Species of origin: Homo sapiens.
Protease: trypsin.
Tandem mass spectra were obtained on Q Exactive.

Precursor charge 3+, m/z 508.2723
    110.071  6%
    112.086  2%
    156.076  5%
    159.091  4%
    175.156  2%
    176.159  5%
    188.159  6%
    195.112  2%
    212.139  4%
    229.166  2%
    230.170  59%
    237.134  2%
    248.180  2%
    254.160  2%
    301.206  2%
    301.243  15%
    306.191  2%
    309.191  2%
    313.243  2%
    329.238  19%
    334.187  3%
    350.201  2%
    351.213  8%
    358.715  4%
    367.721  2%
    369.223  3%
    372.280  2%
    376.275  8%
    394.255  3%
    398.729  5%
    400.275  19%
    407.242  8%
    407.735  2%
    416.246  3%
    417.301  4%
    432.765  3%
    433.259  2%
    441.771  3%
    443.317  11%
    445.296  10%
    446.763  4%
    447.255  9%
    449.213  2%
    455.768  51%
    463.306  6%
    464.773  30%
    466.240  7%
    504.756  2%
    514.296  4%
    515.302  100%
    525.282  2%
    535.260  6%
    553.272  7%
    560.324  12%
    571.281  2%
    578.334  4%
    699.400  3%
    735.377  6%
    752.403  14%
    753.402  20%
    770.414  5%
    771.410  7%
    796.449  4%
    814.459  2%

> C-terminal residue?
K, lysine.

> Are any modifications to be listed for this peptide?
Yes. The peptide carries the following: a TMT 6/10/11-plex tag on the N-terminus, phosphorylation on S8 and a TMT 6/10/11-plex tag on K9.

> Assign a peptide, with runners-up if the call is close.
[TMT6plex]-VADPPRDS[Phospho]K[TMT6plex]
Est. probability: 99%
Could also be: none in contention

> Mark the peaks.
- y1, 376.275
- y6^2+, 504.756
- b1, 329.238
- b2, 400.275
- b3, 515.302
- b6^2+, 433.259
- y2-98, 445.296
- y3-98, 560.324
- y4-98^2+, 358.715
- y5-98^2+, 407.242
- y6-98^2+, 455.768
- b8-98^2+, 525.282
- a1, 301.243
- a2, 372.280
- internal-PP, 195.112
- internal-PR, 254.160
- internal-PPR, 351.213
- internal-DPPR, 466.240
- imm. R-17, 112.086
- cleaved tag, 230.170